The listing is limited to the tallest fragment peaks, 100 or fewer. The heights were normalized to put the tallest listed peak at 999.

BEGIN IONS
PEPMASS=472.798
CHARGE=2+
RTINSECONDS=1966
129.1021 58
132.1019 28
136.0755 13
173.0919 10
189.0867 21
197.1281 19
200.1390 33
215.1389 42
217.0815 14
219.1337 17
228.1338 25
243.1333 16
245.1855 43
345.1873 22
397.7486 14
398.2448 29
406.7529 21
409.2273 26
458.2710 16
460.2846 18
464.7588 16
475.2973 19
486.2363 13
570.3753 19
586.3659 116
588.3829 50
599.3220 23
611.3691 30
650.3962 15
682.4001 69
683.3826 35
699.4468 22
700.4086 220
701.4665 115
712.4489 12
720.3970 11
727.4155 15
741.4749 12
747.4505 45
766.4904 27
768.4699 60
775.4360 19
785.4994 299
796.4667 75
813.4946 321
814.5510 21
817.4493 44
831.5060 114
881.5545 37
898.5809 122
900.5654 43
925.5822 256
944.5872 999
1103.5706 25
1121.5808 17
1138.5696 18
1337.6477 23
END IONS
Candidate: TSRIKNLL
Probability correct: 90%
Competing matches: LRTSKNLI (confidence 5%)
Modified residues: none; Chemical formula: C41H77N13O12; Theoretical neutral mass: 943.5815 Da; Intensity explained: 59%; Bonds covered: 6 of 7; From protein: Mitogen-activated protein kinase-binding protein 1 (MAPKBP1, O60336); Organism: Homo sapiens; Measured neutral mass: 943.581 Da; Stretches of unproven order: T1-S2
Interpreted peaks (top candidate):
y1 +L: 132.1019
y2 +L: 245.1855
b2 +TS: 189.0867
b3 +R: 345.1873
b4 +I: 458.2710
b5 +K: 586.3659
b6 +N: 700.4086
b7 +L: 813.4946
b6-H2O: 682.4001
b6-NH3: 683.3826
b7-NH3: 796.4667
b7-H2O^2: 398.2448
a7: 785.4994
parent: 944.5872
Probably co-isolated: ELLKRTAL, charge 2, m/z 472.30; its peaks: b2 243.1333, y4 460.2846, y5 588.3829, y6 701.4665, y7 814.5510

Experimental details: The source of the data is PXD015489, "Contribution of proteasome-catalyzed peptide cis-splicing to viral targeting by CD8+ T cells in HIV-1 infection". Organism of origin: Homo sapiens. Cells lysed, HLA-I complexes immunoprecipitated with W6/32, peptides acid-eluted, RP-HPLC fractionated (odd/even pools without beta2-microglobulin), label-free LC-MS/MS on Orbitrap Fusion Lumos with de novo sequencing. Experimental condition: strain: C8166; material: T cell line cells; treatment: uninfected; extract: HLA class I-bound peptides (W6/32 immunoprecipitation). There was no protease digestion in this experiment. The instrument in this experiment was Orbitrap Fusion Lumos.